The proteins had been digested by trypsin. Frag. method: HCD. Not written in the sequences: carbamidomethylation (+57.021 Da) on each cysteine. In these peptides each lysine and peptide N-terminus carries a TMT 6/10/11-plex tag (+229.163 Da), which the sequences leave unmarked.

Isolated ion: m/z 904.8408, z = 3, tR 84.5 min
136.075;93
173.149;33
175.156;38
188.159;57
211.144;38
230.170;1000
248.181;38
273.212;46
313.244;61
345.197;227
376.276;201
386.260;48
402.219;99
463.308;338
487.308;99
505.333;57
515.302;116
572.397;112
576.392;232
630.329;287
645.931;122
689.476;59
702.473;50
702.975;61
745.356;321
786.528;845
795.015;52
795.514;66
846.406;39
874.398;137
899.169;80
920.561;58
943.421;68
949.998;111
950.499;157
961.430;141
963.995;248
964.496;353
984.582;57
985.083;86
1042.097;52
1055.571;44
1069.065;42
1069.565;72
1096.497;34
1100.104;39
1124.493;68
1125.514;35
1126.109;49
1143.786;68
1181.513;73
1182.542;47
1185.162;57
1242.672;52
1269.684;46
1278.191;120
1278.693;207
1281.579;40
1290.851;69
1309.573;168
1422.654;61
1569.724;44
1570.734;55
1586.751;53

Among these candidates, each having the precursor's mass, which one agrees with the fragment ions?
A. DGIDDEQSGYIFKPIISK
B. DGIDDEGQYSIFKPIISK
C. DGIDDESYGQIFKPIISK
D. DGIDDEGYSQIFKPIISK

Option C: DGIDDESYGQIFKPIISK.

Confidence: very strong, 99%
Peak assignments: immonium Y at 136.075; internal PI at 211.144; intact tag at 230.170; b1 at 345.197; y1 at 376.276; b2 at 402.219; y2 at 463.308; a3 at 487.308; internal FK at 505.333; b3 at 515.302; y6^2 at 572.397; y3 at 576.392; b4 at 630.329; y7^2 at 645.931; y4 at 689.476; y8^2 at 702.473; y8^2+i at 702.975; b5 at 745.356; y5 at 786.528; y10^2 at 795.015; y10^2+i at 795.514; a6 at 846.406; b6 at 874.398; prec-NH3^3 at 899.169; b7-H2O at 943.421; b7 at 961.430; b13^2 at 963.995; b13^2+i at 964.496; y13^2 at 984.582; y13^2+i at 985.083; y14^2 at 1042.097; b15^2 at 1069.065; b15^2+i at 1069.565; a8 at 1096.497; b8 at 1124.493; y6 at 1143.786; b9 at 1181.513; a10 at 1281.579; y7 at 1290.851; b10 at 1309.573; b11 at 1422.654; b12 at 1569.724; b12+i at 1570.734